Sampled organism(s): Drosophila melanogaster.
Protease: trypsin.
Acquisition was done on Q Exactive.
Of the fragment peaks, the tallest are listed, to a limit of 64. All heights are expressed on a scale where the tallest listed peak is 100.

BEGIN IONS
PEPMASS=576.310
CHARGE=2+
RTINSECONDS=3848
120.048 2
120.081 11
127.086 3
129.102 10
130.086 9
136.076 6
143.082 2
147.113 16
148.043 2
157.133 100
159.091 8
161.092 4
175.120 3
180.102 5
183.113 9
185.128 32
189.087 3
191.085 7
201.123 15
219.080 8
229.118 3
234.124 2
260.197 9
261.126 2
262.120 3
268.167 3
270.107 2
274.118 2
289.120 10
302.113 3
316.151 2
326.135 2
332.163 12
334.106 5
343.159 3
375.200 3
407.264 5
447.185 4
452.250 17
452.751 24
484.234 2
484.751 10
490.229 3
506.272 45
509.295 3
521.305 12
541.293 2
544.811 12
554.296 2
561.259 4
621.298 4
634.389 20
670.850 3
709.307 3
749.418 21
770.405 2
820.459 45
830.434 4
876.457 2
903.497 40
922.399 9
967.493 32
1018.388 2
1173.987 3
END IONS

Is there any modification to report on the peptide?
Yes. What should be reported: oxidation on M3.

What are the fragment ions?
157.133  a2
820.459  y7
903.497  y8-64
967.493  y8
185.128  b2
749.418  y6
634.389  y5
147.113  y1
201.123  int(DI-28)
332.163  b3
521.305  y4
120.081  F immonium
129.102  y1-18
260.197  y2
130.086  y1-17
219.080  int(M(+15.99)A)
191.085  int(M(+15.99)A-28)
334.106  int(M(+15.99)AD)
407.264  y3
343.159  int(DIN)
375.200  int(INF)
490.229  int(DINF)
262.120  int(NF)
268.167  b3-64
229.118  int(DI)
261.126  int(IM(+15.99))
234.124  int(NF-28)

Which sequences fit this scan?
AIM(+15.99)ADINFIK 0.99

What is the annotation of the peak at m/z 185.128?
The ion observed at m/z 185.128 is b2. It represents the first 2 residues (AI), charge 1+.